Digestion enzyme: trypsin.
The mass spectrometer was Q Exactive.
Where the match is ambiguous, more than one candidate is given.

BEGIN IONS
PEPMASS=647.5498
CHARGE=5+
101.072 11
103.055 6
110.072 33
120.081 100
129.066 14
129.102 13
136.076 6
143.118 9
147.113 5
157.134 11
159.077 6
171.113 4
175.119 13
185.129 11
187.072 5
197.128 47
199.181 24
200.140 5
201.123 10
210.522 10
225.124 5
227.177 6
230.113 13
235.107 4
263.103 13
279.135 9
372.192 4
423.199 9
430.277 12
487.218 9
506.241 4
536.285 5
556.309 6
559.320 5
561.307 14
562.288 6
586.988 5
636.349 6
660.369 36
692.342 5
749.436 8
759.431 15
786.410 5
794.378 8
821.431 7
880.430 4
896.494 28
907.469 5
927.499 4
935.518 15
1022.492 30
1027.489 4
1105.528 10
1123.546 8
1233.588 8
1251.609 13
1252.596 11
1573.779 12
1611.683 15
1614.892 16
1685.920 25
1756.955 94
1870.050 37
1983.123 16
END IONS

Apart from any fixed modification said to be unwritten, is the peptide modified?
Yep: cyclisation to pyroglutamate on the N-terminus.

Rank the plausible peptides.
[Gln->pyro-Glu]-QIFDIHGLDTQIIAASIRHPQHVTEAALR
Certainty: 0.99
Alternatives: nothing close

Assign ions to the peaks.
{"175.119": "y1 +R", "430.277": "y4 +AAL", "559.320": "y5 +E", "660.369": "y6 +T", "759.431": "y7 +V", "896.494": "y8 +H", "561.307": "y10++ +PQ", "1614.892": "y14", "1685.920": "y15 +A", "1756.955": "y16 +A", "1870.050": "y17 +I", "935.518": "y17++", "1983.123": "y18 +I", "225.124": "b2 +[Gln->pyro-Glu]-QI", "372.192": "b3 +F", "487.218": "b4 +D", "794.378": "b7 +IHG", "907.469": "b8 +L", "1022.492": "b9 +D", "1123.546": "b10 +T", "1251.609": "b11 +Q", "1105.528": "b10-H2O", "1233.588": "b11-H2O", "197.128": "a2", "143.118": "internal GL-CO", "157.134": "internal IA-CO", "159.077": "internal AS", "171.113": "internal GL", "185.129": "internal IA", "199.181": "internal II-CO", "201.123": "internal SI", "227.177": "internal II", "230.113": "internal TQ", "235.107": "internal FD-CO", "263.103": "internal FD", "423.199": "internal DIHG", "101.072": "Imm-Q", "110.072": "Imm-H", "120.081": "Imm-F"}

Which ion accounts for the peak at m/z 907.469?
The m/z 907.469 peak is b8, meaning the first 8 residues (QIFDIHGL), charge 1+.

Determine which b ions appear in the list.
b2, b3, b4, b7, b8, b9, b10 and b11.